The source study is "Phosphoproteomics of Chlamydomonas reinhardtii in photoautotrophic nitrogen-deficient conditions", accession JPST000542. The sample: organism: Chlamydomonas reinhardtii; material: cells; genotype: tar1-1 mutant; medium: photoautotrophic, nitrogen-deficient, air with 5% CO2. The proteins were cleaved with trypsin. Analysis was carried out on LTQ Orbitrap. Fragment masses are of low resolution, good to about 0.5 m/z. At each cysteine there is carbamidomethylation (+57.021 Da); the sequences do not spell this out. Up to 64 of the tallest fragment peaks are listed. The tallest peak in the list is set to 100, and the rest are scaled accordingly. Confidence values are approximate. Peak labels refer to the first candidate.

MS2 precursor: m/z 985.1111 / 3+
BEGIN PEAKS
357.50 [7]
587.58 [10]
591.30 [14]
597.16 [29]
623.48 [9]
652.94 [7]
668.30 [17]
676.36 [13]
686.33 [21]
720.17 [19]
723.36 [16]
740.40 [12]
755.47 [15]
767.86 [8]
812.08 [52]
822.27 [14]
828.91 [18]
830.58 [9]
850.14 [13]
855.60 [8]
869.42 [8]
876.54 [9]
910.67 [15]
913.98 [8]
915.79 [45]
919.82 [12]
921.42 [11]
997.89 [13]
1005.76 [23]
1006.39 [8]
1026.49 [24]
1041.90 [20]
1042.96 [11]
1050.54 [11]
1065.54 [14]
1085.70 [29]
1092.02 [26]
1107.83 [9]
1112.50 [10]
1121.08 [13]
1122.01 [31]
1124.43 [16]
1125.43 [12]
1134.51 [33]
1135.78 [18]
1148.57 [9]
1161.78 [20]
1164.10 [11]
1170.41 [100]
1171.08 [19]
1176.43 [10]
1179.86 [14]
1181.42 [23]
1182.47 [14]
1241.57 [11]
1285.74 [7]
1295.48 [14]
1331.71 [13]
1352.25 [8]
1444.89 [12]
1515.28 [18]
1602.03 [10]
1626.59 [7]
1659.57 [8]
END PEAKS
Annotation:
- 855.60: y8
- 1124.43: y11 +PDG
- 1181.42: y12 +G
- 591.30: y12^2
- 676.36: y14^2 +GL
- 720.17: y15^2 +S
- 755.47: y16^2 +A
- 812.08: y17^2 +L
- 921.42: y19^2 +AF
- 1134.51: y24^2
- 1170.41: y25^2 +A
- 686.33: b6
- 1331.71: b13
- 1659.57: b17
- 830.58: b17^2
- 915.79: b19^2 +LG
- 1026.49: y11-H3PO4
- 876.54: y18-H2O^2
- 1085.70: y24-H3PO4^2
- 1121.08: y25-H3PO4^2
- 597.16: b5-H2O
- 668.30: b6-H2O
- 1125.43: y11+i
- 1182.47: y12+i
Sequence: EQDEIASGDPAAFLASGLGPDGST[+79.9663]GGGLQR
Estimated probability: 0.50
Not ruled out: EQDEIASGDPAAFLASGLGPDGS[+79.9663]TGGGLQR - 0.45